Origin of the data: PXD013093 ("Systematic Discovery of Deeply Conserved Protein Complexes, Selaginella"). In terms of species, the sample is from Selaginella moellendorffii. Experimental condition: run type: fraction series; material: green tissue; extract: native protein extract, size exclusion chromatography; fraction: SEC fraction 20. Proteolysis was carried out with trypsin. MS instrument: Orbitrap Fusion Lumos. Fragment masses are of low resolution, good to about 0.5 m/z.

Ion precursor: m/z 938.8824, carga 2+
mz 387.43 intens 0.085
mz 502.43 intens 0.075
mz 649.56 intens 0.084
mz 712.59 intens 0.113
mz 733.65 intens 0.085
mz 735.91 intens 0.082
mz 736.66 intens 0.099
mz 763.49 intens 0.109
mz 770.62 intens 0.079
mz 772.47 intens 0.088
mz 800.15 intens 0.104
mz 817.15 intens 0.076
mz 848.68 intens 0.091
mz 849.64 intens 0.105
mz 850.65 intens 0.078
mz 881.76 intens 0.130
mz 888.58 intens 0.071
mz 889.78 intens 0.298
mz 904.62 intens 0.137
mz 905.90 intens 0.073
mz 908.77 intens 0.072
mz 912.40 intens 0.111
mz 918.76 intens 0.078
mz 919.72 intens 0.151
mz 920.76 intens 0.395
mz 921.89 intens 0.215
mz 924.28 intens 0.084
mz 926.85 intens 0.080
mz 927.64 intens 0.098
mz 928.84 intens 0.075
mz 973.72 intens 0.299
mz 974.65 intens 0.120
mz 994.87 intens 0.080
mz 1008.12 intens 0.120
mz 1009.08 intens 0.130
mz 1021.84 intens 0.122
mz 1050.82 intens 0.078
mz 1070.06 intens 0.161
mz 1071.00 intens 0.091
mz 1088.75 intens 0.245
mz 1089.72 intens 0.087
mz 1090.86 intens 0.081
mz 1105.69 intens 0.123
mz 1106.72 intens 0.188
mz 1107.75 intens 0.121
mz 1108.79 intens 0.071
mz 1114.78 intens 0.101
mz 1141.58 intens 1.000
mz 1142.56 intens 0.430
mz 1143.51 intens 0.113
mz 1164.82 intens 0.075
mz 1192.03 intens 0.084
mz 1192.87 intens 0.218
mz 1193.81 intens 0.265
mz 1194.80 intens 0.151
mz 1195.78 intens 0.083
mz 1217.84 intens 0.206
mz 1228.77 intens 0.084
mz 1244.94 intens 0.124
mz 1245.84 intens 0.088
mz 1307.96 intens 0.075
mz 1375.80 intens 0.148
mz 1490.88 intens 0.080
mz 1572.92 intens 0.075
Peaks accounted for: 387.43: y3, 502.43: y4, 649.56: y5, 763.49: y6, 772.47: b6-NH3, 817.15: y13++, 881.76: y14++, 904.62: b7, 973.72: y8, 974.65: y8 13C, 1088.75: y9, 1089.72: y9 13C, 1114.78: b9, 1217.84: y10, 1228.77: b10, 1375.80: b11, 1490.88: b12
What it could be: {"DEDNWEDPLNFDPDR": 0.99}
Mods: none
Calculated monoisotopic mass: 1875.7548 Da
Explained intensity: 24%
Bond coverage: 9 of 14
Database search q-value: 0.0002
Residues whose order the peaks leave open: D3-W5, P8-L9, P13-R15